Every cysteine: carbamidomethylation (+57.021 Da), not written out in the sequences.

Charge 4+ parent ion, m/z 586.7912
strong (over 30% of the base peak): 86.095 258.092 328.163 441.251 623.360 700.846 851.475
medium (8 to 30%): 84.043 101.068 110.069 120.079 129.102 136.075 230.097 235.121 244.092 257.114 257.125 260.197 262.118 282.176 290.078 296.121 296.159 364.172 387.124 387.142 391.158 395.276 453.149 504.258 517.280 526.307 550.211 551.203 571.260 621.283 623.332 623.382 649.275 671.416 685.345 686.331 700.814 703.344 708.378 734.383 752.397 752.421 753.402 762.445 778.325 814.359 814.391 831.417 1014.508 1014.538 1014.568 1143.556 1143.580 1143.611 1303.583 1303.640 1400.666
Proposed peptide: GAQAIFNELPCEYVEPHELK
Probability correct: 0.99
Formula: C105H158N26O33S
Monoisotopic mass: 2343.1205 Da
Precursor mass error: +6.5 ppm
Backbone bonds with an ion: 13 of 19
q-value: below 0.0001
From protein: Alpha-aminoadipic semialdehyde synthase, mitochondrial (AASS, Q9UDR5)
Protein's organism: Homo sapiens
Precursor neutral mass: 2343.136 Da
Labelled peaks:
86.10 → Imm-L/I
110.07 → Imm-H
120.08 → Imm-F
129.10 → y1-H2O
136.08 → Imm-Y
257.13 → b3
260.20 → y2
328.16 → b4
441.25 → b5
453.15 → CEY internal
526.31 → y4
623.36 → y5
649.28 → PCEYV internal
685.35 → b7-NH3
700.85 → y11(2+)
734.38 → y6-H2O
752.40 → y6
814.36 → b8-NH3
831.42 → b8
851.48 → y7
1014.54 → y8
1143.58 → y9
1303.58 → y10
1400.67 → y11

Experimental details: The sample derives from Homo sapiens. Recorded for this sample: strain: 414C2 induced pluripotent stem cell line; material: cells. Cleavage enzyme: trypsin. MS instrument: TripleTOF 5600.